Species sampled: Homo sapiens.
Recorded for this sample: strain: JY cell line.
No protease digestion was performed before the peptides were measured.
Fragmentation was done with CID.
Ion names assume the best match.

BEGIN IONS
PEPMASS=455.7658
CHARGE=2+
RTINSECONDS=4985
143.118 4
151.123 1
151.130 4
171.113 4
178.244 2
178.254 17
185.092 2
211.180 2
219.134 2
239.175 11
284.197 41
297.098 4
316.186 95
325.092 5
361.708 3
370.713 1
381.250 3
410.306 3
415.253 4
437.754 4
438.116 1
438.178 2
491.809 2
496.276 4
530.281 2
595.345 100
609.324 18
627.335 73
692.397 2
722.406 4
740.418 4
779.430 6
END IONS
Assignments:
m/z 219.134: y2 +SL
m/z 316.186: y3 +P
m/z 415.253: y4 +V
m/z 530.281: y5 +D
m/z 627.335: y6 +P
m/z 740.418: y7 +L
m/z 171.113: b2 +GL
m/z 284.197: b3 +L
m/z 381.250: b4 +P
m/z 496.276: b5 +D
m/z 595.345: b6 +V
m/z 692.397: b7 +P
m/z 779.430: b8 +S
m/z 609.324: y6-H2O
m/z 722.406: y7-H2O
m/z 143.118: a2
m/z 185.092: int. PS
Best hit: GLLPDVPSL [confident, 99%]
Mods: none; Backbone bonds with an ion: 7 of 8; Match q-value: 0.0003; Neutral mass: 909.517 Da